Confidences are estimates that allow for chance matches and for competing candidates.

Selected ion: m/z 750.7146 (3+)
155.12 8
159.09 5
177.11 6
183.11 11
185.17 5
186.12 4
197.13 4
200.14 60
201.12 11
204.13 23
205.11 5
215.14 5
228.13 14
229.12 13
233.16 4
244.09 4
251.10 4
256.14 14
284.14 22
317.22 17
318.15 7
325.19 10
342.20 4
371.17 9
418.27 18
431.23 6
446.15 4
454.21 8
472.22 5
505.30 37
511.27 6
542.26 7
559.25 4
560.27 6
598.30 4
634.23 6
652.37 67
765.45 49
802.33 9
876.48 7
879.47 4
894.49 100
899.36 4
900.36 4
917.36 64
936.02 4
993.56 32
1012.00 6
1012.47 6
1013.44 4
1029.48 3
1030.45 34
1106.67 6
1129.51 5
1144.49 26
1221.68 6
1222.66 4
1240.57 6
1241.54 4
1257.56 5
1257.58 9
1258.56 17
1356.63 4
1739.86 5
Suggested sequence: NLPWSTSNEDLVELFSTIGK
P(correct): 99%
Next best: none in contention
Modifications: none
Calculated monoisotopic mass: 2249.1216 Da
Matched intensity: 69%
Bonds covered: 14 of 19
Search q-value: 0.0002
Protein match: RRM domain-containing protein (SMACR_08294, A0A8S8ZQ09)
Residues: 339-358
Taxon: Sordaria macrospora
Measured neutral mass: 2249.122 Da
Order not fixed by the main ion series: N1-L2, T6-E9, G19-K20
Interpreted peaks:
159.09	immonium W
186.12	y2-H2O
197.13	internal-TI-H2O
200.14	a2
201.12	y4-NH3^2
204.13	y2
215.14	internal-TI
228.13	b2
229.12	internal-DL
244.09	internal-NE
256.14	internal-PW-CO
284.14	internal-PW
317.22	y3
325.19	b3
342.20	internal-LVE
371.17	internal-PWS
418.27	y4
446.15	internal-SNED
472.22	internal-PWST
505.30	y5
511.27	b4
598.30	b5
652.37	y6
765.45	y7
876.48	y8-H2O
894.49	y8
993.56	y9
1012.00	y18^2
1144.49	b10
1221.68	y11
1257.58	b11
1739.86	y16

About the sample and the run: Derived from Sordaria macrospora. Recorded for this sample: material: mycelium; medium: biomalt maize medium (BMM), liquid; time: 3 days growth; extract: anti-TagRFP-T pulldown, in-gel tryptic digest. The proteins were cleaved with trypsin. MS instrument: Q Exactive HF. Fragments with a clear isotope pattern were recalculated as singly charged ions.